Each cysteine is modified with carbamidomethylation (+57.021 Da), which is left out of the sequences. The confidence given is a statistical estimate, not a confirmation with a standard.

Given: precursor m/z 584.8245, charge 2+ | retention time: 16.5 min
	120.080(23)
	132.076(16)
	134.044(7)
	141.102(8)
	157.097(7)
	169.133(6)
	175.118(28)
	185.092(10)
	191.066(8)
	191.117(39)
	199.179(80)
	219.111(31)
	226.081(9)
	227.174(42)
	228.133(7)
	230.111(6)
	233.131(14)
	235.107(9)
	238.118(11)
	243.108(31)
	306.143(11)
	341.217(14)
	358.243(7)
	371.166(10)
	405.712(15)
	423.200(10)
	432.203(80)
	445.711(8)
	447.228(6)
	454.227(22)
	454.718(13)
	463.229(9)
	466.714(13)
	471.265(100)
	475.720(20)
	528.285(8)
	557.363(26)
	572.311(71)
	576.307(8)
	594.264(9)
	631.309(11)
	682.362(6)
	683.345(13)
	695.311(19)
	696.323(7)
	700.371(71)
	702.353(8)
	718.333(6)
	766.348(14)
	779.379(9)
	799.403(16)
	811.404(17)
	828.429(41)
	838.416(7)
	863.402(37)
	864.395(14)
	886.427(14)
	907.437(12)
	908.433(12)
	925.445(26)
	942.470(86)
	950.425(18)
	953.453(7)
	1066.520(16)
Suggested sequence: LLNQQTPAQR
Estimated confidence: high, 99%
Alternatives: none close
Mods: none; Chemical formula: C49H85N17O16; Calculated mass: 1167.6360 Da; Mass error: -1.3 ppm; Bonds covered: 7 of 9; Taxon: Caenorhabditis elegans; Measured neutral mass: 1167.634 Da
Interpreted peaks: 175.12 is y1 +R | 471.27 is y4 +PAQ | 572.31 is y5 +T | 700.37 is y6 +Q | 828.43 is y7 +Q | 942.47 is y8 +N | 528.29 is y9^2 +L | 227.17 is b2 +LL | 341.22 is b3 +N | 682.36 is y6-H2O | 683.35 is y6-NH3 | 811.40 is y7-NH3 | 405.71 is y7-H2O^2 | 925.45 is y8-NH3 | 463.23 is y8-NH3^2 | 199.18 is a2 | 576.31 is prec-NH3^2 | 228.13 is internal-LN | 230.11 is internal-QT | 243.11 is internal-NQ | 371.17 is internal-NQQ

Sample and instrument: The sample is from Caenorhabditis elegans. Proteolysis: trypsin. The instrument was Orbitrap Exploris 480, and the fragmentation method was HCD.